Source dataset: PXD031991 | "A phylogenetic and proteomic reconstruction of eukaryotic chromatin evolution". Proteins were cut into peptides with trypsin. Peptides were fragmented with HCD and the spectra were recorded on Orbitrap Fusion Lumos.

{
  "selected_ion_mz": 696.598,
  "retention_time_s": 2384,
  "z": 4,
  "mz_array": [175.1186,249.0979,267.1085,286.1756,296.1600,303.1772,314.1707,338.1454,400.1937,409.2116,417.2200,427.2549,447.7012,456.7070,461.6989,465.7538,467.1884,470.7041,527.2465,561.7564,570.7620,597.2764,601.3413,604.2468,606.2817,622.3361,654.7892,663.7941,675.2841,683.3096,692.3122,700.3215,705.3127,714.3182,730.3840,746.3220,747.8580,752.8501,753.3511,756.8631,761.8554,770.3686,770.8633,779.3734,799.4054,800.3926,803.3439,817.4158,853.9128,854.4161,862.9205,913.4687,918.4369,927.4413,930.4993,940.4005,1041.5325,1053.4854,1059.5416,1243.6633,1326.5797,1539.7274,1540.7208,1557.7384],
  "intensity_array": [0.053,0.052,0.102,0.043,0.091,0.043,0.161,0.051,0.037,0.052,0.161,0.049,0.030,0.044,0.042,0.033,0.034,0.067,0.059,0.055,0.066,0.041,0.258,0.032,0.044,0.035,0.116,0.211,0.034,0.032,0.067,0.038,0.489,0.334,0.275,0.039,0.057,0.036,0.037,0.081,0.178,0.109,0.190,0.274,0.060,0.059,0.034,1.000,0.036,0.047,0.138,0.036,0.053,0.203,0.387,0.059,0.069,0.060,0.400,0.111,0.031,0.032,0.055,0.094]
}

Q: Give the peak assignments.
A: 175.1186 [y1] | 303.1772 [y2] | 417.2200 [y3] | 601.3413 [y4] | 730.3840 [y5] | 817.4158 [y6] | 409.2116 [y6²⁺] | 930.4993 [y7] | 465.7538 [y7²⁺] | 1059.5416 [y8] | 1243.6633 [y9] | 622.3361 [y9²⁺] | 267.1085 [b2] | 338.1454 [b3] | 467.1884 [b4] | 604.2468 [b5] | 675.2841 [b6] | 746.3220 [b7] | 803.3439 [b8] | 940.4005 [b9] | 470.7041 [b9²⁺] | 1053.4854 [b10] | 527.2465 [b10²⁺] | 570.7620 [b11²⁺] | 606.2817 [b12²⁺] | 1326.5797 [b13] | 663.7941 [b13²⁺] | 714.3182 [b14²⁺] | 1540.7208 [b15] | 770.8633 [b15²⁺] | 862.9205 [b16²⁺] | 927.4413 [b17²⁺] | 400.1937 [y3-NH3] | 799.4054 [y6-H2O] | 800.3926 [y6-NH3] | 913.4687 [y7-NH3] | 1041.5325 [y8-H2O] | 249.0979 [b2-H2O] | 461.6989 [b9-H2O²⁺] | 561.7564 [b11-H2O²⁺] | 597.2764 [b12-H2O²⁺] | 654.7892 [b13-H2O²⁺] | 705.3127 [b14-H2O²⁺] | 761.8554 [b15-H2O²⁺] | 853.9128 [b16-H2O²⁺] | 918.4369 [b17-H2O²⁺] | 286.1756 [int K[Propionyl]E-CO] | 296.1600 [int K[Propionyl]E-H2O] | 314.1707 [int K[Propionyl]E] | 427.2549 [int IK[Propionyl]E] | 854.4161 [b16-H2O²⁺ M+1]

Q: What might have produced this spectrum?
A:
1) EHAEHAAGHLSADTIK[Propionyl]EISEK[Propionyl]NQR: 90%

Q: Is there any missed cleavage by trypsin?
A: It has none.

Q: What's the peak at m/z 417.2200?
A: The peak at m/z 417.2200 is y3: the last 3 residues (NQR), charge 1+.

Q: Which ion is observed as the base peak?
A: The signal at m/z 817.4158 corresponds to y6, namely the last 6 residues (SEKNQR), charge 1+.